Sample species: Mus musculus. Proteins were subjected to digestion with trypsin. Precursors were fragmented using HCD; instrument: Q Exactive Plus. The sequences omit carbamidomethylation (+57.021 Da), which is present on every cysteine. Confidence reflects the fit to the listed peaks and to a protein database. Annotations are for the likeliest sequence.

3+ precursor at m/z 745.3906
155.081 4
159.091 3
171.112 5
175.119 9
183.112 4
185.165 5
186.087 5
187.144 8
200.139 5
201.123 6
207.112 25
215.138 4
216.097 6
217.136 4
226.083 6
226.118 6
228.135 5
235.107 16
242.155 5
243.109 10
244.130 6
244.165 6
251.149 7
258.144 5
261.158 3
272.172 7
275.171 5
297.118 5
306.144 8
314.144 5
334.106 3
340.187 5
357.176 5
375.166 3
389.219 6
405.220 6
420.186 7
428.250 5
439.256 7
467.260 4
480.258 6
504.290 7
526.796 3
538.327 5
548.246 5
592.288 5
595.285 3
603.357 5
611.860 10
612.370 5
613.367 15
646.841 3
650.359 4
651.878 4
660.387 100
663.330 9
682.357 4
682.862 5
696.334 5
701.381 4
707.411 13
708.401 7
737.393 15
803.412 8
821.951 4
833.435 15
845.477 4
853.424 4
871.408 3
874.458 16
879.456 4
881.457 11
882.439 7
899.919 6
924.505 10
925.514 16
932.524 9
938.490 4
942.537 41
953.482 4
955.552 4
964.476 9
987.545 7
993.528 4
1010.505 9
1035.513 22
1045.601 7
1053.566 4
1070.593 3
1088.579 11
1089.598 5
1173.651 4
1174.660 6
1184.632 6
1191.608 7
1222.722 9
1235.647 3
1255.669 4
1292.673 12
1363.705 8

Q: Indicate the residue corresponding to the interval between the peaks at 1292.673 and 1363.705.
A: A difference of 71.032 is observed; it matches alanine (A), residue mass 71.037.

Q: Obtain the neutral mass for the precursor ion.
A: The calculation (m/z − 1.00728) × 3 returns 2233.150 Da.

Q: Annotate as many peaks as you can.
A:
- y1+, 175.119
- y4+, 480.258
- y12++, 646.841
- y6+, 650.359
- y13++, 682.357
- y13++ 13C, 682.862
- y7+, 737.393
- y15++, 803.412
- b9-H2O+, 853.424
- y8+, 874.458
- y17++, 881.457
- y9+, 987.545
- y10-H2O+, 1070.593
- y10+, 1088.579
- y11+, 1235.647
- y12+, 1292.673
- y13+, 1363.705

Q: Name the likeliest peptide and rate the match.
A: GSTNLGVNQAGFTLHSAVYAAR (90%)

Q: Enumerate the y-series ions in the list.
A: y1, y4, y6, y7, y8, y9, y10, y11, y12, y13, y15 and y17.

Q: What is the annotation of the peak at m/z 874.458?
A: The signal at m/z 874.458 is annotated y8+: the last 8 residues (HSAVYAAR), charge 1+.

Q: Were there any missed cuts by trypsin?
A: Missed cleavages: none.